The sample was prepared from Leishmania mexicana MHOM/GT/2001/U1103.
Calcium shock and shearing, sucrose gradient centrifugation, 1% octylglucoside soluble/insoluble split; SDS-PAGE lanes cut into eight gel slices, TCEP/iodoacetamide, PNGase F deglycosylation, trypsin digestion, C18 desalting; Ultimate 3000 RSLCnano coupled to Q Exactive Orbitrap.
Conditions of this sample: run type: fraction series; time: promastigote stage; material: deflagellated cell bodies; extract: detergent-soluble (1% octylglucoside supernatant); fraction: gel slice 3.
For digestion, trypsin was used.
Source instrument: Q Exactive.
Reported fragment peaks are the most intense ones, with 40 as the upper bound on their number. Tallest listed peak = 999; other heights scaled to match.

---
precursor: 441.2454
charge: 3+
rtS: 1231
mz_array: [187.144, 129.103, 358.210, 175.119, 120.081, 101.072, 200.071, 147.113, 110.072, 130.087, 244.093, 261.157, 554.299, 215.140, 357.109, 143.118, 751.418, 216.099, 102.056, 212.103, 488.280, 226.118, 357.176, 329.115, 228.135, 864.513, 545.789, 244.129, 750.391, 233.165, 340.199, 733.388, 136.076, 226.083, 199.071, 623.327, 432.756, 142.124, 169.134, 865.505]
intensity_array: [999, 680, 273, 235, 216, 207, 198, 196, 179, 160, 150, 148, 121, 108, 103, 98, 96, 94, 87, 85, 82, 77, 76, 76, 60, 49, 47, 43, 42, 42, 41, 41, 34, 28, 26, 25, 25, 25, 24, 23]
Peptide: TLNELKQHPNK
Certainty: confident
Matched intensity: 76%
Cleavages seen: 7 of 10
From protein: Paraflagellar rod protein 2C (LMXM_16_1430, E9AQV6)
Species: Leishmania mexicana
Annotated peaks:
101.072 imm Q
102.056 imm E
110.072 imm H
129.103 y1-18
130.087 y1-17
147.113 y1
187.144 a2
212.103 PN internal
215.140 b2
216.099 NE-28 internal
226.083 NE-18 internal
228.135 LN internal
244.093 NE internal
244.129 y2-17
261.157 y2
340.199 y3-18
357.176 LNE internal
358.210 y3
432.756 y7^2
488.280 y8-18^2
545.789 y9-17^2
554.299 y9^2
623.327 y5
751.418 y6
864.513 y7